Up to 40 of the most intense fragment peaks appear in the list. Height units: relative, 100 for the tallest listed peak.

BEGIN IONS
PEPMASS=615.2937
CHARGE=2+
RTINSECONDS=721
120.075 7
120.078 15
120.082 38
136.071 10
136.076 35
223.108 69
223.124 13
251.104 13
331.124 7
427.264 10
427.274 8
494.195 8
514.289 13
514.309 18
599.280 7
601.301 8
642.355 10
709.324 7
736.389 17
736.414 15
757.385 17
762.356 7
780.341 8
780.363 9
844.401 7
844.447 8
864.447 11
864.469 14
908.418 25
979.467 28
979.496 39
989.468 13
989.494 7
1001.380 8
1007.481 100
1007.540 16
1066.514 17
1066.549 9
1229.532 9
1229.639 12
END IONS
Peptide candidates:
#1 YSDGASKAAGVFG [almost certain]
Modified residues: none | Chemical formula: C54H80N14O19 | Error: +0.3 ppm | Explained intensity: 60% | Protein: CKLF-like MARVEL transmembrane domain-containing protein 3 (CMTM3, Q96MX0) | Location: 124-136 | Taxon: Homo sapiens
Peak annotations:
120.082	imm(F)
136.076	imm(Y)
223.108	y_2
251.104	b_2
331.124	internal SDGA
494.195	b_5
709.324	b_7
736.389	y_8
762.356	b_8-H2O
780.363	b_8
864.447	y_10
908.418	b_10
979.496	y_11
989.468	b_11-H2O
1007.481	b_11
1066.514	y_12

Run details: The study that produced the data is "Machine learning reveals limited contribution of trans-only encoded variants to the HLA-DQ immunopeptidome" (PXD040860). Organism(s): Homo sapiens. The sample: run type: fraction series; strain: IHW09090; material: HLA-homozygous B lymphoblastoid cells; medium: RPMI with 15% fetal bovine serum and sodium pyruvate; extract: HLA-DQ-bound peptides (SPVL3 antibody affinity eluate); fraction: RP-HPLC fraction 18. Digestion protocol: none (no protease). The instrument used was TripleTOF 5600.